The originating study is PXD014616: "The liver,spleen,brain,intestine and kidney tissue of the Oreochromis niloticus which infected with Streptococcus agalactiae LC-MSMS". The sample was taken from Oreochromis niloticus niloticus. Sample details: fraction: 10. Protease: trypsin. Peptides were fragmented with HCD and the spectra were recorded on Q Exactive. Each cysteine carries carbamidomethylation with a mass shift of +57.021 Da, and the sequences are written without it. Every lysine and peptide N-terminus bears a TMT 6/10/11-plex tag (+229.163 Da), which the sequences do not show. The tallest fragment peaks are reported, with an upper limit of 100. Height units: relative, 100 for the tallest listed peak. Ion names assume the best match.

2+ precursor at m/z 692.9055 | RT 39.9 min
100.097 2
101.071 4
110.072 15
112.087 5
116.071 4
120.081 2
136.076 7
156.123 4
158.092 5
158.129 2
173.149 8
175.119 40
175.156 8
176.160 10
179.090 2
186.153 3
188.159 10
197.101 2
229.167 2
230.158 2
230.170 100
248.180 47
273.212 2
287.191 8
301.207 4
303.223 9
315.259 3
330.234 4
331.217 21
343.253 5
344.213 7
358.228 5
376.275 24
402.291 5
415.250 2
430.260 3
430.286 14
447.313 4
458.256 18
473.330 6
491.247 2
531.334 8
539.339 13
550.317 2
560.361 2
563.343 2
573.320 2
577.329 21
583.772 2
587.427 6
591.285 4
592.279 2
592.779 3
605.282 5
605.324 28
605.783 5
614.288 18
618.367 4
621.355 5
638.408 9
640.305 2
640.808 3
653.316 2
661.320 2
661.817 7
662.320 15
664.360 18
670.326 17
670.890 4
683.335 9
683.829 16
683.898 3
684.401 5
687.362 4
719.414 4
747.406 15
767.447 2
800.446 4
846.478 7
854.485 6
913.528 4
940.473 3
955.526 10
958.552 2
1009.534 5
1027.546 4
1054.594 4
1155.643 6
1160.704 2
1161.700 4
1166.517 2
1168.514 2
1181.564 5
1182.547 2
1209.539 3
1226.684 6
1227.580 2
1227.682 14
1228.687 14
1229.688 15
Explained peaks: 136.076 [imm(Y)] | 230.170 [intact tag] | 303.223 [a1] | 331.217 [b1] | 376.275 [y1] | 402.291 [a2] | 430.286 [b2] | 531.334 [b3] | 539.339 [y2] | 618.367 [b4] | 638.408 [y3] | 683.898 [precursor-H2O^2+] | 684.401 [precursor-NH3^2+] | 719.414 [a5] | 747.406 [b5] | 767.447 [y4] | 846.478 [b6] | 854.485 [y5] | 955.526 [y6] | 1009.534 [b7] | 1054.594 [y7]
Peptide: TVTSEVYK
Certainty: confident, 99%
Modified residues: only the fixed ones
Monoisotopic mass: 1383.8015 Da
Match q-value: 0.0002
Source protein: Mixed lineage kinase domain like pseudokinase (MLKL, I3JXL0)
Residues: 208-215
Organism: Oreochromis niloticus
Measured neutral mass: 1383.796 Da